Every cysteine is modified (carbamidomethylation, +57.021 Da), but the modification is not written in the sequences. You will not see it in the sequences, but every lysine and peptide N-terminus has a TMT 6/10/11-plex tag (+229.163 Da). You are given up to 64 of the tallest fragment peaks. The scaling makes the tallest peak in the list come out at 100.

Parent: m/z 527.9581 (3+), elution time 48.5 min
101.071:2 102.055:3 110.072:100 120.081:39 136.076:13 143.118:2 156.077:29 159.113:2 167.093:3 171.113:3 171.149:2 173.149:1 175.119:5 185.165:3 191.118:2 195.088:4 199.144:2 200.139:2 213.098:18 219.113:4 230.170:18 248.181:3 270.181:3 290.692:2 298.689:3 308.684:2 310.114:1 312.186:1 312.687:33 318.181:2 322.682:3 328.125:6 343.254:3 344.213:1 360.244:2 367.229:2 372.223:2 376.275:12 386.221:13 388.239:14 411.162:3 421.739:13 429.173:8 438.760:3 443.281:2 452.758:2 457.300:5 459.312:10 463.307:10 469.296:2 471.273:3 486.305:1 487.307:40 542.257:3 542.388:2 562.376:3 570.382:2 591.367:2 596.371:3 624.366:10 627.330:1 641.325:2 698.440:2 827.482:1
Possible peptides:
#1 GTVHFAVVITDGH | 0.99
PTMs: only the fixed ones
Formula: C69[13C]4H113N18[15N]O20
Calculated mass: 1580.8514 Da
Error: +0.7 ppm
Matched intensity: 79%
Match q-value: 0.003
Source protein: Collagen alpha-2(VI) chain (COL6A2, P12110)
Location: 152-164
Precursor neutral mass: 1580.852 Da
Marked peaks: 110.072 (imm. H) | 120.081 (imm. F) | 143.118 (internal-AV-CO) | 156.077 (y1) | 171.113 (internal-AV) | 171.149 (internal-VV-CO) | 191.118 (internal-FA-CO) | 195.088 (y2-H2O) | 199.144 (internal-VV) | 213.098 (y2) | 219.113 (internal-FA) | 230.170 (cleaved tag) | 270.181 (internal-AVV) | 310.114 (y3-H2O) | 312.687 (b4^2) | 318.181 (internal-FAV) | 328.125 (y3) | 360.244 (a2) | 386.221 (b5^2) | 388.239 (b2) | 411.162 (y4-H2O) | 421.739 (b6^2) | 429.173 (y4) | 459.312 (a3) | 469.296 (b3-H2O) | 471.273 (b7^2) | 487.307 (b3) | 542.257 (y5) | 596.371 (a4) | 624.366 (b4) | 641.325 (y6)

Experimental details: The biological source of the sample is Homo sapiens. The proteins underwent trypsin digestion. Fragmentation: HCD; instrument: Q Exactive.